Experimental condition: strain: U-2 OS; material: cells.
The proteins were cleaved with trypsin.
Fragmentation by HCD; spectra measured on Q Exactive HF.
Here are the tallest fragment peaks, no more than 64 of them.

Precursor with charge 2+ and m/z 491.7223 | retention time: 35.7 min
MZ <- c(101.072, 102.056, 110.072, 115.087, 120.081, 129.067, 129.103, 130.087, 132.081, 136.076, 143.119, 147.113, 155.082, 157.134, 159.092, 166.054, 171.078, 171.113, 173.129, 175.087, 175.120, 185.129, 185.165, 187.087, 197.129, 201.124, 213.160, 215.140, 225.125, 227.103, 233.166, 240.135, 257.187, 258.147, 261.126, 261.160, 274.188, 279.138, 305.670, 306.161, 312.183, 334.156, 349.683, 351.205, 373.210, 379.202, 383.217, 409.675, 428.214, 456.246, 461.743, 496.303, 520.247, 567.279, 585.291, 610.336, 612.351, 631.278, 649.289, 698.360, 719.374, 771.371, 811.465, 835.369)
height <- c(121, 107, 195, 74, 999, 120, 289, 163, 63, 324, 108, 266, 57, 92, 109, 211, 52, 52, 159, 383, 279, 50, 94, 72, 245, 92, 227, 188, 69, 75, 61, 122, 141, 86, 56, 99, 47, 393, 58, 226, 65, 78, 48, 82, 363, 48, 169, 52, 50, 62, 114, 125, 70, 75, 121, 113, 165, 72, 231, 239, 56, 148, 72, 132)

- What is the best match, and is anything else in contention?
  FWEM(ox)PEK [99%]

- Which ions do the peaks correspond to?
  y1 (147.11), y3 (373.21), y4 (520.25), y5 (649.29), y6 (835.37), b2 (334.16), y1-H2O (129.10), y1-NH3 (130.09), y2-H2O (258.15), y4-CH4SO (456.25), y5-CH4SO (585.29), y5-H2O (631.28), y6-CH4SO (771.37), y6-NH3^2 (409.68), a2 (306.16), immonium E (102.06), immonium F (120.08), immonium W (159.09)

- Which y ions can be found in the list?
  y1, y3, y4, y5 and y6.